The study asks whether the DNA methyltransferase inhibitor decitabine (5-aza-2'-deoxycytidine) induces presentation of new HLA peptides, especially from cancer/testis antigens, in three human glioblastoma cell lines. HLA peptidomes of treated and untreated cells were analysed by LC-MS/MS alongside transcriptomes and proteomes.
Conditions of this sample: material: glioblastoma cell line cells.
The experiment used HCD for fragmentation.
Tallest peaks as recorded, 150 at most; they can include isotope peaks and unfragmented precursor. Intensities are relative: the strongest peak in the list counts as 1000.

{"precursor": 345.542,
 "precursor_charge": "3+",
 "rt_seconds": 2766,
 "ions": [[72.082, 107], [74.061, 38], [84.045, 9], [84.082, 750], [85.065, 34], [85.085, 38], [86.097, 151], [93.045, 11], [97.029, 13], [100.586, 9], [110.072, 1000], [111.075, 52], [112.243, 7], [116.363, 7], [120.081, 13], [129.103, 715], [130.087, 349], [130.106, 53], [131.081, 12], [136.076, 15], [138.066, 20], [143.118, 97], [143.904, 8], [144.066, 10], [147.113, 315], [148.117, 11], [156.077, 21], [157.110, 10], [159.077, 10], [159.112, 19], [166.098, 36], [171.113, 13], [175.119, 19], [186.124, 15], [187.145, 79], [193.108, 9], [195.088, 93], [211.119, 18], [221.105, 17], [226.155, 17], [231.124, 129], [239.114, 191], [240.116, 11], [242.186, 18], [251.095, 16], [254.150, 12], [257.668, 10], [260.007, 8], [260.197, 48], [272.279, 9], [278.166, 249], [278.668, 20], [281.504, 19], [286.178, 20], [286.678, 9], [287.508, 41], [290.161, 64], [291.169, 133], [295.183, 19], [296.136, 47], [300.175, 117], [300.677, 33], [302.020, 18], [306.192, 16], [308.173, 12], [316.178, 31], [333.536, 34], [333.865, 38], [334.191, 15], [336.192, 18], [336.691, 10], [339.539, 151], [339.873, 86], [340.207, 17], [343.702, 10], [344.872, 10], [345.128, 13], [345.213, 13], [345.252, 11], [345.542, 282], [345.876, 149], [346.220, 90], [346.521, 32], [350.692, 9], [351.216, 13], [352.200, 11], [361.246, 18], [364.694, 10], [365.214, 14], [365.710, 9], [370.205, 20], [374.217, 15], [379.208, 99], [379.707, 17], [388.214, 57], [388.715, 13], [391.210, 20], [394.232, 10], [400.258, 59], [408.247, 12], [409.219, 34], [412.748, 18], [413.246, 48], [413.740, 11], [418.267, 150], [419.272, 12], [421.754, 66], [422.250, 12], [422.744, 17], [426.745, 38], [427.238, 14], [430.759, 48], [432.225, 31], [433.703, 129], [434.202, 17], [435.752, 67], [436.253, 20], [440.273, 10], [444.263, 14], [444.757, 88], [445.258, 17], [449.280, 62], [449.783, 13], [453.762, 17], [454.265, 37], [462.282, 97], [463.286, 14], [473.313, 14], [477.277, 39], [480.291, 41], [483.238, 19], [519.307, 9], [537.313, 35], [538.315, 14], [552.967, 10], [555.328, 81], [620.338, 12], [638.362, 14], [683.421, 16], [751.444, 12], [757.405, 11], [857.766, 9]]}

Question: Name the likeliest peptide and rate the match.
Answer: HTLKHGTLK
How sure: high, 99%

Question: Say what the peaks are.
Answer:
ion	m/z
y1++	74.061
Imm-K-NH3	84.082
Imm-K-NH3 iso1	85.085
Imm-L/I	86.097
Imm-H	110.072
Imm-H iso1	111.075
y1-H2O+	129.103
y1-NH3+	130.087
y1-H2O+ iso1	130.106
internal GT-CO	131.081
y1+	147.113
y1+ iso1	148.117
internal GT	159.077
internal HG	195.088
a2+	211.119
b2-H2O+	221.105
b2+	239.114
b2+ iso1	240.116
y2-H2O+	242.186
y2+	260.197
y5++	278.166
y5++ iso1	278.668
internal HGT	296.136
b5-H2O++	300.175
b5-H2O++ iso1	300.677
b3-H2O+	334.191
precursor-H2O+++	339.539
precursor-H2O+++ iso1	339.873
precursor-H2O+++ iso2	340.207
precursor+++	345.542
precursor+++ iso1	345.876
b3+	352.200
y3+	361.246
b7-H2O++	379.208
b7-H2O++ iso1	379.707
b7++	388.214
b7++ iso1	388.715
y4-H2O+	400.258
internal HGTL	409.219
y4+	418.267
y4+ iso1	419.272
b8-H2O++	435.752
b8-H2O++ iso1	436.253
y8-H2O++	440.273
b8++	444.757
b8++ iso1	445.258
y8++	449.280
y8++ iso1	449.783
b4-H2O+	462.282
b4-H2O+ iso1	463.286
b4+	480.291
y5-H2O+	537.313
y5-H2O+ iso1	538.315
y5+	555.328
y6+	683.421
b7-H2O+	757.405

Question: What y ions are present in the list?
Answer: y1, y2, y3, y4, y5, y6 and y8.